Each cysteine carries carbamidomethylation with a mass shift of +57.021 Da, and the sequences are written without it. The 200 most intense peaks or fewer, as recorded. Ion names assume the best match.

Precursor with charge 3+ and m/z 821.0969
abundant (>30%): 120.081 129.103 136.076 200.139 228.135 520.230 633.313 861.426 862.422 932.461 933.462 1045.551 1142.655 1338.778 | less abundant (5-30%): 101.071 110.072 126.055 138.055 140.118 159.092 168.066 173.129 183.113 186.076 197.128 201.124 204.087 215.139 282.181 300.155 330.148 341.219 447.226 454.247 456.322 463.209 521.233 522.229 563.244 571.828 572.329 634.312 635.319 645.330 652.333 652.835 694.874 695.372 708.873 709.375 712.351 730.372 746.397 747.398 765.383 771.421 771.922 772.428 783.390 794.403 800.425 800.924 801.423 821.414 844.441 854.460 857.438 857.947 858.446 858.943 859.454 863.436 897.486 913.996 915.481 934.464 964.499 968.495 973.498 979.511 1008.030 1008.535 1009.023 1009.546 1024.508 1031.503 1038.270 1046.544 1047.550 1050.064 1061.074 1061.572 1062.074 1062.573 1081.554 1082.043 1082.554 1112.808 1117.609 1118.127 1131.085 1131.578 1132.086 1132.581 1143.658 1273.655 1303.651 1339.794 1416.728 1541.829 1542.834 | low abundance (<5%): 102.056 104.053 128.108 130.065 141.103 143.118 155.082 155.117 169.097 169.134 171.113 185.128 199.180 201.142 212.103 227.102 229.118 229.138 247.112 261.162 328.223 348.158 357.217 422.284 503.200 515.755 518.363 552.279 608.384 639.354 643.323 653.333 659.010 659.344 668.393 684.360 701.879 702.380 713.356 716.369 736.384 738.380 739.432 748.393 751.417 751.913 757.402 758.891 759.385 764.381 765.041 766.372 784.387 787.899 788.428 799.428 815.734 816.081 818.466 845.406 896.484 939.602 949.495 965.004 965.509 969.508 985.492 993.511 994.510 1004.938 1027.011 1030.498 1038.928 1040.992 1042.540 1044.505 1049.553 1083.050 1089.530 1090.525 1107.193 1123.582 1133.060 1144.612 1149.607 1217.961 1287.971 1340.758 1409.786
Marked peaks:
mz,ion
101.071,Imm-Q
104.053,Imm-M
143.118,int IG-CO
171.113,int IG
173.129,a2
183.113,b2-H2O
185.128,int LA
197.128,int TI-H2O
200.139,int IN-CO
201.124,b2
201.142,int IN-CO+i
212.103,int NP
215.139,int TI
228.135,int IN
229.118,int DL
229.138,int IN+i
247.112,int VM(+15.99)
282.181,b3-H2O
300.155,int LAD
330.148,int TVM(+15.99)-H2O
348.158,int TVM(+15.99)
447.226,b4
463.209,y3
503.200,y4-NH3
520.230,y4
521.233,y4+i
633.313,y5
634.312,y5+i
635.319,y5+2i
643.323,b12-H2O^2
652.333,b12^2
652.835,b12^2+i
653.333,b12^2+2i
668.393,int PTKDLL
708.873,b13^2
709.375,b13^2+i
730.372,b7-H2O
746.397,y6
747.398,y6+i
751.913,y13^2
800.425,y14^2
800.924,y14^2+i
801.423,y14^2+2i
845.406,b8-NH3
857.438,y15^2
857.947,y15^2+i
858.446,b16^2
858.943,b16^2+i
861.426,y7
862.422,y7+i
913.996,y16^2
932.461,y8
933.462,y8+i
934.464,y8+2i
964.499,y17^2
965.004,y17^2+i
965.509,y17^2+2i
1008.030,y18^2
1008.535,y18^2+i
1045.551,y9
1049.553,y19-CH4SO^2
1050.064,y19-CH4SO^2+i
1081.554,y19^2
1131.085,y20^2
1131.578,y20^2+i
1132.086,y20^2+2i
1132.581,y20^2+3i
1273.655,y11
1303.651,b12
1416.728,b13
Suggested sequence: VTVM(+15.99)STINPTKDLLADLIGCQR
Confidence: firm
Lower-ranked matches: n/a
Precursor error: -1.1 ppm; Observed mass: 2460.269 Da; Order taken from the database: V1-T2, T10-K11, C20-R22

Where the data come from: The sample under study is from Homo sapiens. Sample conditions: strain: Jurkat; extract: K-GG peptide immunoprecipitation; method: SILAC triple labelling (light/medium/heavy), basic reversed-phase fractionation; fraction: basic reversed-phase fraction 1. Proteins were subjected to digestion with trypsin. Fragment ions were generated by HCD.